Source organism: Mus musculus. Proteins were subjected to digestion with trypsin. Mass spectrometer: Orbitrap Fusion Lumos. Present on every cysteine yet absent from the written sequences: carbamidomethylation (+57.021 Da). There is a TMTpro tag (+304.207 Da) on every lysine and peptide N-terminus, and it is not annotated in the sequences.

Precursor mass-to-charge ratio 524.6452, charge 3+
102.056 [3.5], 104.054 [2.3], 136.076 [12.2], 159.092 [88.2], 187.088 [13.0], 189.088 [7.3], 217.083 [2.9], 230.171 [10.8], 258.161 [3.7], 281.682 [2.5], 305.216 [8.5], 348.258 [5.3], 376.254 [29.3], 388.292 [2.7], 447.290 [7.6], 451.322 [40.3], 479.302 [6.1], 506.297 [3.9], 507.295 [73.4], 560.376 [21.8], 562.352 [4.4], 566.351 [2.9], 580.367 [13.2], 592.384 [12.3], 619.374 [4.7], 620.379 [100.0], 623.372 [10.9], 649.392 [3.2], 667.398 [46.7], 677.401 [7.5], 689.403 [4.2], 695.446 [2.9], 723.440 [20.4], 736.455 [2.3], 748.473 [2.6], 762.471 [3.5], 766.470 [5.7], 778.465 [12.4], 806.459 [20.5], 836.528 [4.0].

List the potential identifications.
AMLWVSEK 0.99

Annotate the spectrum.
b3+ at 620.379, imm W at 159.092, b2+ at 507.295, y3+ at 667.398, y1+ at 451.322, b1+ at 376.254, b4+ at 806.459, y2+ at 580.367, a4+ at 778.465, a3+ at 592.384, cleaved tag at 305.216, internal-SE-CO at 189.088, a2+ at 479.302, y4+ at 766.470, a1+ at 348.258, y2-H2O+ at 562.352, imm E at 102.056, y3-H2O+ at 649.392, internal-SE at 217.083, y2-H2O++ at 281.682, imm M at 104.054
Likely also present: AALYIIGDK/3 at m/z 524.66, with b2+ at 447.290, b3+ at 560.376, y2+ at 566.351, y3+ at 623.372, b4+ at 723.440, y4+ at 736.455, b5+ at 836.528